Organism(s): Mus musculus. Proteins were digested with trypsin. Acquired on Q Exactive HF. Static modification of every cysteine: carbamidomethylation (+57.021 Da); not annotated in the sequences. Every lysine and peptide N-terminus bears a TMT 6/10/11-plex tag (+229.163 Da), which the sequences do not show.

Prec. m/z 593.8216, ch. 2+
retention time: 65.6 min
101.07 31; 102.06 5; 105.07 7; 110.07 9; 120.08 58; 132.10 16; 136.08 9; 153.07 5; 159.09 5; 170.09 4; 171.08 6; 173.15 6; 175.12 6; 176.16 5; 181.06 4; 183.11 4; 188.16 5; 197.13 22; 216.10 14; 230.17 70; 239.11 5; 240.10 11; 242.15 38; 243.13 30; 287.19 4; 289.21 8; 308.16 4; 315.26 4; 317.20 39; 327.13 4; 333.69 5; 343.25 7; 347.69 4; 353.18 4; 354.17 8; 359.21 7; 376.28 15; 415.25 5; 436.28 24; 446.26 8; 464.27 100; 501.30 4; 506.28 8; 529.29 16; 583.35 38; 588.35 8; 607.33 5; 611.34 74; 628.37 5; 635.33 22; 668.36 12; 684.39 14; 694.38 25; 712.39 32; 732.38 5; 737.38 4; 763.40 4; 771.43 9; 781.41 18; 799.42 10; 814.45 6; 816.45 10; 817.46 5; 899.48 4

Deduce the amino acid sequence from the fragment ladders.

Precursor neutral mass is 1185.629 Da (m/z 593.8216, charge state 2+).

b series, N-terminal end first, starting from the mass of a proton (1.007):
b1 317.20: +316.19 = S with the terminal +229.16
b2 464.27: +147.07 = F
b3 611.34: +147.07 = F
b4 712.39: +101.05 = T
b5 799.42: +87.03 = S
Taking water and the last b ion from MH+ leaves 369.21 = unidentified residues

These steps get as far as SFFTS<369.21>, leaving the gaps open.

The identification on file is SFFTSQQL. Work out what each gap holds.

369.21 Da is QQL, whose residues add up to 369.201.
Peptide mass: 1185.623 Da (calculated).

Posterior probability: 99%
Interpreted peaks: 132.10 (y1 +L); 317.20 (b1 +S); 464.27 (b2 +F); 611.34 (b3 +F); 712.39 (b4 +T); 799.42 (b5 +S); 242.15 (y2-H2O); 243.13 (y2-NH3); 446.26 (b2-H2O); 694.38 (b4-H2O); 781.41 (b5-H2O); 289.21 (a1); 436.28 (a2); 583.35 (a3); 684.39 (a4); 771.43 (a5); 216.10 (int SQ); 101.07 (immonium Q); 120.08 (immonium F); 230.17 (cleaved tag)